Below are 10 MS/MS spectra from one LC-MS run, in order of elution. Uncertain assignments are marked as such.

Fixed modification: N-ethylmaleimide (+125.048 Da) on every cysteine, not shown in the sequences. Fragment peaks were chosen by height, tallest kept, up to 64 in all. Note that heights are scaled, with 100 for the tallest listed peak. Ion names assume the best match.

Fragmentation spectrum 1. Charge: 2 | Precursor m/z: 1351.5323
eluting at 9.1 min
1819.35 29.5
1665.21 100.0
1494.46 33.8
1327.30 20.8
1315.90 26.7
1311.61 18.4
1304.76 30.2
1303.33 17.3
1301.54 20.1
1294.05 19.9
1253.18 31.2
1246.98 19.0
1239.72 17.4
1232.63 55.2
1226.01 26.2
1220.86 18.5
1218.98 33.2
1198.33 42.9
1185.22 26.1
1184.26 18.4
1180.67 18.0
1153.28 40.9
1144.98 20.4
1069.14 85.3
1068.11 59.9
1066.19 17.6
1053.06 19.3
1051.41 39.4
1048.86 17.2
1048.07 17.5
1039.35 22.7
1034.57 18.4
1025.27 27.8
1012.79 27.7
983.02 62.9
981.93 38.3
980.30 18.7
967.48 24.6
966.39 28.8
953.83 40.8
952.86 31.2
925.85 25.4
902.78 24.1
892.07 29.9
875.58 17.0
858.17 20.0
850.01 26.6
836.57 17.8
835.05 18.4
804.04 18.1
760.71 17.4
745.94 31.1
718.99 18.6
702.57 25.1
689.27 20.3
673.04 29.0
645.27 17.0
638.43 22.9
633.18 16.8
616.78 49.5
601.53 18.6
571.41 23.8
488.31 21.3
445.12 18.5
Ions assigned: no ion series assigned
Best candidate: unknown

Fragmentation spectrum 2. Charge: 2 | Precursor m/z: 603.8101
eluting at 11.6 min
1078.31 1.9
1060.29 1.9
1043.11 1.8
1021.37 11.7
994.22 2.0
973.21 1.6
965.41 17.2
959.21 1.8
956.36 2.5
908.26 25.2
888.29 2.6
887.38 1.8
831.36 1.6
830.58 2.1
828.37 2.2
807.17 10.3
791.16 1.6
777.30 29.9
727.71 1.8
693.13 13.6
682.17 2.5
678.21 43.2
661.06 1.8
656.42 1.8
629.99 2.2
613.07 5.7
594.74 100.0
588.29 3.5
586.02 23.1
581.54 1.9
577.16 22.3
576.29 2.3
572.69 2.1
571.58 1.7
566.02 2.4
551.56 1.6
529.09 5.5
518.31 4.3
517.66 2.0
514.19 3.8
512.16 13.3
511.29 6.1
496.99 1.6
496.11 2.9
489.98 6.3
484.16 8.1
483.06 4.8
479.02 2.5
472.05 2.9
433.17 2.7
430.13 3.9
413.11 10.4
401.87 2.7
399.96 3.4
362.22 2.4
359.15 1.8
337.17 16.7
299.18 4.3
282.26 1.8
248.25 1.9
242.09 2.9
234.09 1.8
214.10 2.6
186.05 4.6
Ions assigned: {"y4": 433.17, "y6": 693.13, "y7": 807.17, "y8": 908.26, "y9": 1021.37, "y9(2+)": 511.29, "b2": 186.05, "b3": 299.18, "b4": 399.96, "b5": 514.19, "b5-H2O": 496.11, "parent-H2O(2+)": 594.74}
Best candidate: GQITNPYGQTK (0.95)

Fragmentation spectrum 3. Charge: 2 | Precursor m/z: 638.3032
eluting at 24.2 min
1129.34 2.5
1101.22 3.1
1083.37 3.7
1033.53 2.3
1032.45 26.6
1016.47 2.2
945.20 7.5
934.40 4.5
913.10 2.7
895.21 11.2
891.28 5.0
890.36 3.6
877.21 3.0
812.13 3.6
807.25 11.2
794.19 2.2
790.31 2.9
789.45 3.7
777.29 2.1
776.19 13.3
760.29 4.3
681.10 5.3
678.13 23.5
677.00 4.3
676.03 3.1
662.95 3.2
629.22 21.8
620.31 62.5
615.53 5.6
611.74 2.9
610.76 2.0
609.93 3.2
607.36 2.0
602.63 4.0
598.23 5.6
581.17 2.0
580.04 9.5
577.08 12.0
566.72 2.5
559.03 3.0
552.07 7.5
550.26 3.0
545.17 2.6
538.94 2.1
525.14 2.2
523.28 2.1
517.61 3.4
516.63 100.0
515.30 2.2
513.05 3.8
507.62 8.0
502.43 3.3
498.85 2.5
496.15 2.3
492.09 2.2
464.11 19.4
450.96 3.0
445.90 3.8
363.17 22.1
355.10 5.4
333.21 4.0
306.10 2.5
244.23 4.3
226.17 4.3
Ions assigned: {"y2": 306.10, "y3": 363.17, "y4": 464.11, "y5": 577.08, "y6": 678.13, "y7": 807.25, "y9": 1032.45, "y9(2+)": 516.63, "b5": 598.23, "y7-H2O": 789.45, "b4-H2O": 450.96, "b5-H2O": 580.04, "b7-H2O": 794.19, "b8-H2O": 895.21, "b10-H2O": 1083.37, "parent-H2O(2+)": 629.22, "y9 13C": 1033.53}
Best candidate: ENPQETLTGMR (0.99)

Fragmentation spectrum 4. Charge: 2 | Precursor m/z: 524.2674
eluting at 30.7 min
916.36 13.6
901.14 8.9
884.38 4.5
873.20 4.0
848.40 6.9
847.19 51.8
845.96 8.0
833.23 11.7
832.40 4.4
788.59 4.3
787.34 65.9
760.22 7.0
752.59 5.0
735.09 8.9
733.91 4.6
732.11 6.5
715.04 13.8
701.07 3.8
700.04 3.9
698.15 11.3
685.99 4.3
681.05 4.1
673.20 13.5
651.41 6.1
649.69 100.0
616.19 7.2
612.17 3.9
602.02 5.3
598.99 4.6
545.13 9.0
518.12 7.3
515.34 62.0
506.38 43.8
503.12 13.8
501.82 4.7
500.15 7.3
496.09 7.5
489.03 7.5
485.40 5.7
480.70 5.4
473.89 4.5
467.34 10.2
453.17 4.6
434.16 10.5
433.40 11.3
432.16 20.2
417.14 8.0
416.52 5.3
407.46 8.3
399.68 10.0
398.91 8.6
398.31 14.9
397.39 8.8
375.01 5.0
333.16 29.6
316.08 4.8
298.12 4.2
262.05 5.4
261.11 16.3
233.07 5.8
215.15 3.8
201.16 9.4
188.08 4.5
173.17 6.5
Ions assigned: {"y2": 333.16, "y3": 432.16, "y4": 545.13, "y5": 673.20, "y6": 787.34, "y7": 916.36, "b2": 261.11, "b3": 375.01, "b4": 503.12, "b5": 616.19, "b6": 715.04, "b7": 901.14, "y2-NH3": 316.08, "b6-NH3": 698.15, "b7-NH3": 884.38, "a2": 233.07, "parent-H2O(2+)": 515.34}
Best candidate: MENQLVWK (0.98)

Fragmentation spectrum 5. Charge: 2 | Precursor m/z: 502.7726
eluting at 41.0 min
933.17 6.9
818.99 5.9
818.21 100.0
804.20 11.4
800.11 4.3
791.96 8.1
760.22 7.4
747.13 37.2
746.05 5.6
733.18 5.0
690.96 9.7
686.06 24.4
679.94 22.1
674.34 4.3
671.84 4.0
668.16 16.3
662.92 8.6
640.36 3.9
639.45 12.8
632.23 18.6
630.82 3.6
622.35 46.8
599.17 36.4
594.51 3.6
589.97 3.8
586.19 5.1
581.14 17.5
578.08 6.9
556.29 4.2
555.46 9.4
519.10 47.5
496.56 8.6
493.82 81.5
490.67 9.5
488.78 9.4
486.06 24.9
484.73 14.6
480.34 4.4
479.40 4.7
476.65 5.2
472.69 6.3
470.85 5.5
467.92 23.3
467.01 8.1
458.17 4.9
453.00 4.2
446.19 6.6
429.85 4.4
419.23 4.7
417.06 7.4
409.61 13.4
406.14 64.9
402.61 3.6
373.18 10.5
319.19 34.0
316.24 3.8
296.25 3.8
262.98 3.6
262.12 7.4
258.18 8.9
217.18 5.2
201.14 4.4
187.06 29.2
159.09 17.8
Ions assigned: {"y2": 262.12, "y3": 319.19, "y4": 406.14, "y5": 519.10, "y6": 632.23, "y7": 747.13, "y8": 818.21, "y8(2+)": 409.61, "b2": 187.06, "b3": 258.18, "b4": 373.18, "b5": 486.06, "b6": 599.17, "b7": 686.06, "b6-H2O": 581.14, "b7-H2O": 668.16, "a2": 159.09, "parent-H2O(2+)": 493.82}
Best candidate: SVADLLSGSR (0.98)

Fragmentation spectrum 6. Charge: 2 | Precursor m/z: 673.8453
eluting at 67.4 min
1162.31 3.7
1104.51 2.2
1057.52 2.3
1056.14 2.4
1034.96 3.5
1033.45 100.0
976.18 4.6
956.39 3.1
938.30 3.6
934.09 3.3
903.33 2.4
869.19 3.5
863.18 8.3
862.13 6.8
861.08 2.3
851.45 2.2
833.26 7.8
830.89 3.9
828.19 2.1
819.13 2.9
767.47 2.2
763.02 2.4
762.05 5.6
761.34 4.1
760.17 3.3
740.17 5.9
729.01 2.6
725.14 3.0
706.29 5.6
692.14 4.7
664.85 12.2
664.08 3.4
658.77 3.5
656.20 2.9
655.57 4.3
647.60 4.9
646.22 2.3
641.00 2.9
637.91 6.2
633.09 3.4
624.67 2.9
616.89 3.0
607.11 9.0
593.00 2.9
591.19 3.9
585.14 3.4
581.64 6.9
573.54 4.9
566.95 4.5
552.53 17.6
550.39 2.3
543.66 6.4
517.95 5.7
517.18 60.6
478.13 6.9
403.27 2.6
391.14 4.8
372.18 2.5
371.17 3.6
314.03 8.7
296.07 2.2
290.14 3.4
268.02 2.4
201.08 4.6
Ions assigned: {"y3": 391.14, "y4": 478.13, "y5": 591.19, "y9": 1033.45, "y9(2+)": 517.18, "b2": 201.08, "b3": 314.03, "b9": 956.39, "b3-H2O": 296.07, "b8-H2O": 851.45, "b9-H2O": 938.30, "parent-H2O(2+)": 664.85}
Best candidate: EAIPDETLSPFK (0.90)

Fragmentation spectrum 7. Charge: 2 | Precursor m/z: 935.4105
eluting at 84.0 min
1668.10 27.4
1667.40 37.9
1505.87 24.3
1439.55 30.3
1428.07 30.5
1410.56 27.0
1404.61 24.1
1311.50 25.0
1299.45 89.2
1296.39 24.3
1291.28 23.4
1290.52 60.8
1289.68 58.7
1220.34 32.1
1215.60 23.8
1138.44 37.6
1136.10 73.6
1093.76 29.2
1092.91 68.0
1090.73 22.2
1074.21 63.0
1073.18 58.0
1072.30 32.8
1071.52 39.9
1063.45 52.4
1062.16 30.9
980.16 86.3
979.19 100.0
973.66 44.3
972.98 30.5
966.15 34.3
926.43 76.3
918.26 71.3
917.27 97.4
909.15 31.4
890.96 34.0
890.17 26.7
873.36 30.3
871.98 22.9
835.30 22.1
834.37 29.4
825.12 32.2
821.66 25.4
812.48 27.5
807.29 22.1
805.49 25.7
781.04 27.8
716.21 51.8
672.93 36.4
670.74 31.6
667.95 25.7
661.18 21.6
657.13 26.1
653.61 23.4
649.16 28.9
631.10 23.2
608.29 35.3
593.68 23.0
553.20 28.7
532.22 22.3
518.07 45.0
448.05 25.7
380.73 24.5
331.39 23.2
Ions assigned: {"y6": 608.29, "y9": 973.66, "y11": 1299.45, "y12-NH3": 1410.56, "b5-H2O": 553.20, "b6-H2O": 716.21, "parent-H2O(2+)": 926.43}
Best candidate: EEALQYYSDYFADAGK (0.80)

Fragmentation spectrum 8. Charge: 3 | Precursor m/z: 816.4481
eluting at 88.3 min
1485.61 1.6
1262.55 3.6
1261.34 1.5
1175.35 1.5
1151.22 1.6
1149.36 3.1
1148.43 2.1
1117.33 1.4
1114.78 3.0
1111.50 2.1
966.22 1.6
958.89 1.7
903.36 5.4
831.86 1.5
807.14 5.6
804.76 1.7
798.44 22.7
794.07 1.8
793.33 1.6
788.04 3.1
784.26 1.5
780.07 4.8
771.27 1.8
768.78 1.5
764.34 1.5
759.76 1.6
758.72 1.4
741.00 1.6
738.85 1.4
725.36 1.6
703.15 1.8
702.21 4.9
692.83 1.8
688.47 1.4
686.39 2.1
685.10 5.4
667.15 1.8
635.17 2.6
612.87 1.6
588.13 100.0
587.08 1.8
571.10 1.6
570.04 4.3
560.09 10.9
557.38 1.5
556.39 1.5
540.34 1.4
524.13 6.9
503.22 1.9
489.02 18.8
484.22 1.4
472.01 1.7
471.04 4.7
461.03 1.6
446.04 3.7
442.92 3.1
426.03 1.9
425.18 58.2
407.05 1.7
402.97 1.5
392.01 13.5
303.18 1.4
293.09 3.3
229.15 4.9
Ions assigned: no ion series assigned
Best candidate: no peptide assigned

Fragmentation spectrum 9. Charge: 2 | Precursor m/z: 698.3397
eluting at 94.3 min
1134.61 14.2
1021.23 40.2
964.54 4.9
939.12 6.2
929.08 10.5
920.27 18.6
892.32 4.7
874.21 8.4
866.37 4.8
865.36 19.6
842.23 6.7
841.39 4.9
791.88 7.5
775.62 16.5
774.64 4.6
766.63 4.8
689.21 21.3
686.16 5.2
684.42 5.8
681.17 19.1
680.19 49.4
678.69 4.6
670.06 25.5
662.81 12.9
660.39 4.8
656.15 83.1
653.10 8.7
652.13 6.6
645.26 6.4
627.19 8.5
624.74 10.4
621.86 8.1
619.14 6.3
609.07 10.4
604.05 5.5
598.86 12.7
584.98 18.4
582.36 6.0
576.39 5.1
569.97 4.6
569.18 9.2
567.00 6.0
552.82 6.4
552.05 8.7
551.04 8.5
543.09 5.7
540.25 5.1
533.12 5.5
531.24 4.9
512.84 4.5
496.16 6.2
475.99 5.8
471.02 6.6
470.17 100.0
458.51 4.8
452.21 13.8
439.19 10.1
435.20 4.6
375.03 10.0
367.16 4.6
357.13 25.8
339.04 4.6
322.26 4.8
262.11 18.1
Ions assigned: {"y3": 435.20, "y6": 920.27, "y7": 1021.23, "y8": 1134.61, "y9(2+)": 624.74, "b2": 262.11, "b3": 375.03, "b4": 475.99, "b5": 604.05, "y4-H2O": 645.26, "b3-H2O": 357.13, "parent-H2O(2+)": 689.21}
Best candidate: FNITQECIFR (0.95)

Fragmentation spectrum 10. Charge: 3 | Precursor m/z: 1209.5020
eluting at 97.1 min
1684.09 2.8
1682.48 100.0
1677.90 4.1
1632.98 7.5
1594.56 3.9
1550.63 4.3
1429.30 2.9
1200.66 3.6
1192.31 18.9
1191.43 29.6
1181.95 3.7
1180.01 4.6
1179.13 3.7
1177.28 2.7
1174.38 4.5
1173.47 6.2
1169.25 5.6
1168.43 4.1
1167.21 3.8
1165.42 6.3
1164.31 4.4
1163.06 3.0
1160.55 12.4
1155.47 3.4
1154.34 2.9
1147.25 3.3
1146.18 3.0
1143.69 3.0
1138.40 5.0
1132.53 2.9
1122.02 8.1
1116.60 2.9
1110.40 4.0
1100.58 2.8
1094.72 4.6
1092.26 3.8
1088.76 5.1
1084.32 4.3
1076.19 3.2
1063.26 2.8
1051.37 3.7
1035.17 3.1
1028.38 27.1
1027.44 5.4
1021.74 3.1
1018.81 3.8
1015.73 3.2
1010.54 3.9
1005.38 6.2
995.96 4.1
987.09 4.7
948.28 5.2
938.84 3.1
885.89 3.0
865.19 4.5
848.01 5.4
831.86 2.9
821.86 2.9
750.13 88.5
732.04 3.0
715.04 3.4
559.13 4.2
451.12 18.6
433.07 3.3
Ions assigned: no ion series assigned
Best candidate: unknown

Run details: Peptides were generated by digestion with trypsin. For these measurements the instrument was Orbitrap Fusion Lumos and fragmentation was done by CID. Fragment m/z values are accurate only to about 0.5.